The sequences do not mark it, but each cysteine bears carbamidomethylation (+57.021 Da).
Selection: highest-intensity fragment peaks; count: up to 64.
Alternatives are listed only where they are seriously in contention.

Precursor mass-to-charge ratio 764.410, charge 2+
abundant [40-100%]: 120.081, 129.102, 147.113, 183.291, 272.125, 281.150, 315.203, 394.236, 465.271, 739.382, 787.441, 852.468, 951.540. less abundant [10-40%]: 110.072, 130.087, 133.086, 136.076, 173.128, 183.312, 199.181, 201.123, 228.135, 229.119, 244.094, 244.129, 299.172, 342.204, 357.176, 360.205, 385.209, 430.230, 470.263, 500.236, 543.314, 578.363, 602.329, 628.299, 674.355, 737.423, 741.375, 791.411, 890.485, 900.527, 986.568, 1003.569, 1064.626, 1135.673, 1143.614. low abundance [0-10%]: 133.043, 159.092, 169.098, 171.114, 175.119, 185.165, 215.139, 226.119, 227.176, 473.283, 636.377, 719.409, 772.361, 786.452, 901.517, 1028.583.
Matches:
- [Carbamyl]-DLLDQILMLDPAK (prob. 99%)
Mods: carbamylation on the N-terminus | Chemical formula: C67H114N16O22S | Calculated mass: 1526.8014 Da | Bonds covered: 10 of 12 | From protein: Serine/threonine-protein kinase PRP4 homolog (PRP4K, Q13523) | Position in protein: 978-990 | Precursor neutral mass: 1526.805 Da | Residues whose order the peaks leave open: D1-L2, P11-A12
Assignments: [(147.113, "y1+"), (315.203, "y3+"), (430.230, "y4+"), (543.314, "y5+"), (674.355, "y6+"), (787.441, "y7+"), (900.527, "y8+"), (1028.583, "y9+"), (1143.614, "y10+"), (272.125, "b2+"), (385.209, "b3+"), (500.236, "b4+"), (628.299, "b5+"), (741.375, "b6+"), (129.102, "y1-H2O+"), (130.087, "y1-NH3+"), (201.123, "y2-NH3+"), (244.129, "a2+"), (342.204, "int. LLD"), (357.176, "int. LDQ"), (470.263, "int. LLDQ")]

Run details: Sample species: Homo sapiens. Conditions of this sample: material: high-grade serous ovarian tumour tissue; clinical group: high-grade serous ovarian cancer. The proteins had been digested by trypsin. Fragmentation | HCD.